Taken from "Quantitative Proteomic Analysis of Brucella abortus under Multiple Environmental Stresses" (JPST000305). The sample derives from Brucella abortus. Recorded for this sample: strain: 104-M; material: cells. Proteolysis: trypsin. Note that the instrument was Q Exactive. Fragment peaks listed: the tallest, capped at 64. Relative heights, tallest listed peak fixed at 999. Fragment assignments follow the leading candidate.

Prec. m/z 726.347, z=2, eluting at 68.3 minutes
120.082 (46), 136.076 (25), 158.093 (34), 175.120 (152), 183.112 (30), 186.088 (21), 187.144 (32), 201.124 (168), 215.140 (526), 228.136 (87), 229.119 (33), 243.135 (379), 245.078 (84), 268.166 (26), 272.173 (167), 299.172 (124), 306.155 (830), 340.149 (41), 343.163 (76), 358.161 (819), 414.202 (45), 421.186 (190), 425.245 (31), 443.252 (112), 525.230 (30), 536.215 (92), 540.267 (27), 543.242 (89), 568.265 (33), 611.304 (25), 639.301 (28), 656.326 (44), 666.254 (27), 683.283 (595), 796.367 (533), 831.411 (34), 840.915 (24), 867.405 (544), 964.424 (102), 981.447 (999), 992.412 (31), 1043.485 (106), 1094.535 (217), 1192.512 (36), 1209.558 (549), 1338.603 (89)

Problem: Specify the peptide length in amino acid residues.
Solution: It contains 12 residues.

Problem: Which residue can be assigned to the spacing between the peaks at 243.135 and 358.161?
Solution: The gap equals 115.026 and corresponds to aspartate (D), which has a residue mass of 115.027.

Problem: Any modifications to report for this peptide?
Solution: No, nothing to report.

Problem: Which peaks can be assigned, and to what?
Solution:
- y1, 175.12
- y3, 421.19
- y4, 536.22
- y5, 683.28
- y6, 796.37
- y7, 867.41
- y8, 981.45
- y9, 1094.54
- y10, 1209.56
- y11, 1338.60
- b2, 243.14
- b3, 358.16
- b6, 656.33
- y1-NH3, 158.09
- y5-NH3, 666.25
- y8-NH3, 964.42
- b3-H2O, 340.15
- b5-NH3, 568.27
- b6-NH3, 639.30
- a2, 215.14
- int NA, 186.09
- int DI-CO, 201.12
- int IN, 228.14
- int DI, 229.12
- int ED, 245.08
- int INA, 299.17
- int DIN, 343.16
- int DINA, 414.20
- F immonium, 120.08

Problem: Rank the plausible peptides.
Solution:
1) LEDINAIFDDMR (prob. 99%)

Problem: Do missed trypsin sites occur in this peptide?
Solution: No missed sites.

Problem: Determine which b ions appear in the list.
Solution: b2, b3 and b6.

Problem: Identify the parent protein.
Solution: alcohol dehydrogenase (BruAb1_0198, Q57FH6), residues 319 to 330.